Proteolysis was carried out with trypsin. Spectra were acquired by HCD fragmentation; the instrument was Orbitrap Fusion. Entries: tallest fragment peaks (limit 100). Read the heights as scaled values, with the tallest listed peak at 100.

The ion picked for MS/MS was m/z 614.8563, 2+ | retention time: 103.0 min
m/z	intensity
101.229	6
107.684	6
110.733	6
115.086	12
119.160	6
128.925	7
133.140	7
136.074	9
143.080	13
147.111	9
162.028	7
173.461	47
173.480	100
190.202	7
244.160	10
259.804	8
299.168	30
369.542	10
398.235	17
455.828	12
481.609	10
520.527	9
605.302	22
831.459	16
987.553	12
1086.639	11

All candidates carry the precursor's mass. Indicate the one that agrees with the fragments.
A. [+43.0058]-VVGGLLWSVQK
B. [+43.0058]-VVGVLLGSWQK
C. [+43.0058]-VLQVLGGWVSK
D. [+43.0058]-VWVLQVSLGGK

Answer B: [+43.0058]-VVGVLLGSWQK. The number of matched b and y ions is 5 for A, 7 for B, 3 for C and 3 for D.

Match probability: 0.90
Ion assignments: a1 115.086, b1 143.080, y1 147.111, b3 299.168, b4 398.235, y5 605.302, y7 831.459, y9 987.553